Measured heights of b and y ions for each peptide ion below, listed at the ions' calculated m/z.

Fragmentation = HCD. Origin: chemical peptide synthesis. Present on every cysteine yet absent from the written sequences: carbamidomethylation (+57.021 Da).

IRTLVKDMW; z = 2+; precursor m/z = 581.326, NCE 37
205.097 54 y1
270.192 8 b2
336.138 18 y2
371.240 7 b3
413.761 89 b7(2+)
479.281 21 b8(2+)
484.324 22 b4
579.260 8 y4
583.393 60 b5
711.488 45 b6
826.515 100 b7
892.460 2 y7
957.555 12 b8

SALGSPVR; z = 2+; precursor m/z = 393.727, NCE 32
159.076 23 b2
175.119 16 y1
229.640 2 y4(2+)
272.160 2 b3
274.187 1 y2
371.240 17 y3
458.272 17 y4
515.294 100 y5
628.378 54 y6
699.415 2 y7

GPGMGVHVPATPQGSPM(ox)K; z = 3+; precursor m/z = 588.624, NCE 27
155.081 10 b2
212.103 4 b3
318.650 3 b7(2+)
343.143 3 b4
368.184 2 b8(2+)
380.687 100 y7(2+)
391.201 5 y3
416.710 1 b9(2+)
431.210 8 y8(2+)
452.229 6 b10(2+)
478.233 2 y4
499.233 2 b6
502.753 12 b11(2+)
515.255 19 y10(2+)
535.254 16 y5
564.790 1 y11(2+)
636.292 9 b7
663.313 7 y6
711.364 7 y14(2+)
735.361 28 b8
760.366 43 y7
776.884 3 y15(2+)
805.395 32 y16(2+)
832.413 1 b9
861.413 5 y8
903.451 8 b10
932.451 2 y9
1004.498 34 b11
1029.503 17 y10

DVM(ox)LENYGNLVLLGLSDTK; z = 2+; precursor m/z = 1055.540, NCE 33
147.113 5 y1
215.103 16 b2
248.160 26 y2
362.138 100 b3
363.187 11 y3
450.219 40 y4
475.222 20 b4
563.304 13 y5
604.265 14 b5
620.325 100 y6
718.308 5 b6
733.409 52 y7
846.493 66 y8
881.371 15 b7
945.562 27 y9
1058.646 12 y10
1165.519 7 b10
1172.688 11 y11
1229.710 44 y12
1392.773 16 y13
1506.816 17 y14
1635.859 6 y15

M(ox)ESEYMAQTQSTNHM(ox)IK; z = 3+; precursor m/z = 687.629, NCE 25
147.113 10 y1
260.197 2 y2
277.085 40 b2
364.117 12 b3
407.232 3 y3
423.711 3 y7(2+)
487.740 4 y8(2+)
493.160 8 b4
538.264 13 y9(2+)
544.291 3 y4
602.293 10 y10(2+)
637.812 35 y11(2+)
656.223 6 b5
658.334 3 y5
703.332 35 y12(2+)
759.382 6 y6
784.863 39 y13(2+)
787.264 5 b6
846.414 18 y7
849.385 24 y14(2+)
858.301 4 b7
892.901 100 y15(2+)
957.422 15 y16(2+)
974.472 8 y8
986.359 2 b8
1075.520 11 y9
1203.579 4 y10
1274.616 3 y11

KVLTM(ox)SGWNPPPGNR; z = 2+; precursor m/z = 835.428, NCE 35
175.119 17 y1
228.171 7 b2
341.255 7 b3
346.183 3 y3
442.302 3 b4
443.236 18 y4
540.289 23 y5
637.342 100 y6
751.385 19 y7
919.471 3 b8
937.464 5 y8
994.485 13 y9
1033.514 8 b9
1081.517 18 y10

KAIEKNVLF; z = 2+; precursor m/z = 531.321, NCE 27
166.086 27 y1
200.139 13 b2
279.170 36 y2
313.223 16 b3
342.706 1 b6(2+)
375.213 2 y6(2+)
378.239 23 y3
392.240 27 b7(2+)
431.755 5 y7(2+)
442.266 20 b4
448.782 100 b8(2+)
570.361 10 b5
620.377 9 y5
684.404 7 b6
749.419 13 y6
783.472 45 b7
862.503 26 y7
896.556 21 b8
933.540 28 y8